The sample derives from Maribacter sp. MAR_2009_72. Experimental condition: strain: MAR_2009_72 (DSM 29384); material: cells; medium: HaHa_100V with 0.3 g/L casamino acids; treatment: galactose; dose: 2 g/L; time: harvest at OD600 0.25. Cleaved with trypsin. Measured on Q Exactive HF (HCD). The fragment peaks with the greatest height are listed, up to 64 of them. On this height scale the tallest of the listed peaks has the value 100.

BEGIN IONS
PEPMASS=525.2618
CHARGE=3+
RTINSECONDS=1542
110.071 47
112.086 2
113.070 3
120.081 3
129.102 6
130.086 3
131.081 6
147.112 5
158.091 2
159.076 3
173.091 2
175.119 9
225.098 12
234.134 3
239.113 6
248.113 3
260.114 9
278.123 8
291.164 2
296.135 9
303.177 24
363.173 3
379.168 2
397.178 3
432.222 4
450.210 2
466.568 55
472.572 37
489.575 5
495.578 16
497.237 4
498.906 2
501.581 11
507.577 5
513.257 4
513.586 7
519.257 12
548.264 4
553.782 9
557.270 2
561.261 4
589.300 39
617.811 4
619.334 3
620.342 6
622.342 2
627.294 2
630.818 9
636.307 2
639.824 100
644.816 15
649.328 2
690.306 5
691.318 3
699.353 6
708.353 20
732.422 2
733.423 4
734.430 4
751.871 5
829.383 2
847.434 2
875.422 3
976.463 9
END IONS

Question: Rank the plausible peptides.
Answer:
1. ASHTAIFREEEQR | 99%

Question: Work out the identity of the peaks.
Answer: {"imm. H": 110.071, "imm. R-NH3": 112.086, "imm. F": 120.081, "a2": 131.081, "y1-NH3": 158.091, "b2": 159.076, "int(TA)": 173.091, "y1": 175.119, "int(SH)": 225.098, "int(HT)": 239.113, "b3-H2O": 278.123, "b3": 296.135, "y2": 303.177, "b4-H2O": 379.168, "b4": 397.178, "y3": 432.222, "b5-H2O": 450.210, "y11+++": 472.572, "y7++": 497.237, "y12+++": 501.581, "precursor-H2O+++": 519.257, "y8++": 553.782, "y4": 561.261, "y9++": 589.300, "b11-H2O++": 627.294, "y10-H2O++": 630.818, "b11++": 636.307, "y10++": 639.824, "y5": 690.306, "y11-H2O++": 699.353, "y11++": 708.353, "y12++": 751.871, "y6-NH3": 829.383}